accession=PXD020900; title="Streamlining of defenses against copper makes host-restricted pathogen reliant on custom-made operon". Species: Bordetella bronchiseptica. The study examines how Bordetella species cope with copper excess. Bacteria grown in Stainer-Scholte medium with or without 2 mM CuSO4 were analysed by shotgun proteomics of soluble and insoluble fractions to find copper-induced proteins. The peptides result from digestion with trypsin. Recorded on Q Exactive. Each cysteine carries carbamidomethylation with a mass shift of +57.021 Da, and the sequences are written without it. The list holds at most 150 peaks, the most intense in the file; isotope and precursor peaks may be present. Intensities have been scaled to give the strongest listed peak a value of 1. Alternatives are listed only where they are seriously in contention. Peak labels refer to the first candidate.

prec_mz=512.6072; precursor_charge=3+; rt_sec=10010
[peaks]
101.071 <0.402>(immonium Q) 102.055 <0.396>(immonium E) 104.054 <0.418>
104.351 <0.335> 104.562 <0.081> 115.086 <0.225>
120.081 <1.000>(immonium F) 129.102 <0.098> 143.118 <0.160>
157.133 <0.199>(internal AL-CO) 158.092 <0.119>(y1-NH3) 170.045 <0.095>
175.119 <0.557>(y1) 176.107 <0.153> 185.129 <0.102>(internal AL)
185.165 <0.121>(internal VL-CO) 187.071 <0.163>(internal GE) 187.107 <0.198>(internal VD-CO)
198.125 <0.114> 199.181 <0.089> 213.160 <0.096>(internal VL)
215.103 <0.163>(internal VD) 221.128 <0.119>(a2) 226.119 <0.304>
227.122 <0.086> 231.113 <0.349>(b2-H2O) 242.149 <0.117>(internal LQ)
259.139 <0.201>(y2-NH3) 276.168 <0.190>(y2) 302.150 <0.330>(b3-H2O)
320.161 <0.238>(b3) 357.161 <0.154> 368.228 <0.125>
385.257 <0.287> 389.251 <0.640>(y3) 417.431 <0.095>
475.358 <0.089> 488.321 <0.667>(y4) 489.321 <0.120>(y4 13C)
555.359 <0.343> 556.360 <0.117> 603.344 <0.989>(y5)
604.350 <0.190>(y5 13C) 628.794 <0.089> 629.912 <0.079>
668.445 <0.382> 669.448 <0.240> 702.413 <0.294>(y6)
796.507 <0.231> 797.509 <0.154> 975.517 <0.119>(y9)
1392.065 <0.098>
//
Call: FTALQSGEVDVLTR (firm)
Modified residues: none | Chemical formula: C67H110N18O23 | Theoretical neutral mass: 1534.7991 Da | Precursor error: +0.4 ppm | Share of listed intensity explained: 64% | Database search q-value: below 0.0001
Probably mixed in: MPQLGIPLR, charge 2, m/z 512.80; its peaks: 357.16 b3, 385.26 y3, 555.36 y5, 668.45 y6, 796.51 y7